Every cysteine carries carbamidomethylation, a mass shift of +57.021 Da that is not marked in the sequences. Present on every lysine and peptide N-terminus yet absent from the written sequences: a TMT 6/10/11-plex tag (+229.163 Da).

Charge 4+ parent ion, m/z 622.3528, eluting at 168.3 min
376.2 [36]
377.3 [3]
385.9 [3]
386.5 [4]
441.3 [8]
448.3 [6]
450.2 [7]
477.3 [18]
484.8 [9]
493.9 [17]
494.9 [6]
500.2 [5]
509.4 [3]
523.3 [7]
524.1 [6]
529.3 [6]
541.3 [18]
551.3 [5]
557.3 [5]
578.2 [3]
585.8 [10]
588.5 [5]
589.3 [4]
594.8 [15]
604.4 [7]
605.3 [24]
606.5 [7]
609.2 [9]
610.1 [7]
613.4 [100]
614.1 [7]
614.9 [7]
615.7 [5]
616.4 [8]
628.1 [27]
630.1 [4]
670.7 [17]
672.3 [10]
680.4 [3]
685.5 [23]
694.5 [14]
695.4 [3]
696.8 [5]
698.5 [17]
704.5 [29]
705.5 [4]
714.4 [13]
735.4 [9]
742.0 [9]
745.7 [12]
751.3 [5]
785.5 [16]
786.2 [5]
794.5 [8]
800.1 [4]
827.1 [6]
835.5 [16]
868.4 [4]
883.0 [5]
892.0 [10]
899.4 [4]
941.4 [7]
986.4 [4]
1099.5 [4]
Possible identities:
#1 EGLGQGQSLEQLEALVQTK (0.99)
Formula: C102[13C]8H186N26[15N]2O36
Mass error: +1.1 ppm
Protein: Homer protein homolog 3 (HOMER3, Q9NSC5)
Residues: 249-267
Organism: Homo sapiens
Measured neutral mass: 2485.382 Da
Assigned peaks:
376.2 [36] [y1]
377.3 [3] [y1 iso1]
385.9 [3] [n/a]
386.5 [4] [n/a]
441.3 [8] [n/a]
448.3 [6] [n/a]
450.2 [7] [n/a]
477.3 [18] [y2]
484.8 [9] [n/a]
493.9 [17] [b8++]
494.9 [6] [n/a]
500.2 [5] [n/a]
509.4 [3] [n/a]
523.3 [7] [n/a]
524.1 [6] [n/a]
529.3 [6] [b3]
541.3 [18] [b9-H2O++]
551.3 [5] [n/a]
557.3 [5] [n/a]
578.2 [3] [n/a]
585.8 [10] [n/a]
588.5 [5] [n/a]
589.3 [4] [n/a]
594.8 [15] [n/a]
604.4 [7] [n/a]
605.3 [24] [y3]
606.5 [7] [y3 iso1]
609.2 [9] [n/a]
610.1 [7] [n/a]
613.4 [100] [n/a]
614.1 [7] [n/a]
614.9 [7] [b10++]
615.7 [5] [n/a]
616.4 [8] [n/a]
628.1 [27] [n/a]
630.1 [4] [y9++]
670.7 [17] [n/a]
672.3 [10] [n/a]
680.4 [3] [n/a]
685.5 [23] [y10-H2O++]
694.5 [14] [y10++]
695.4 [3] [n/a]
696.8 [5] [n/a]
698.5 [17] [n/a]
704.5 [29] [y4]
705.5 [4] [y4 iso1]
714.4 [13] [b5]
735.4 [9] [b12++]
742.0 [9] [y11-H2O++]
745.7 [12] [n/a]
751.3 [5] [n/a]
785.5 [16] [y12-H2O++]
786.2 [5] [n/a]
794.5 [8] [y12++]
800.1 [4] [n/a]
827.1 [6] [n/a]
835.5 [16] [b14++]
868.4 [4] [n/a]
883.0 [5] [n/a]
892.0 [10] [b15++]
899.4 [4] [b7]
941.4 [7] [n/a]
986.4 [4] [n/a]
1099.5 [4] [b9]

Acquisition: organism=Homo sapiens. The sample was digested using trypsin. The mass spectrometer used was Orbitrap Fusion, with CID as the fragmentation method. Expect fragment mass errors of up to 0.5 m/z.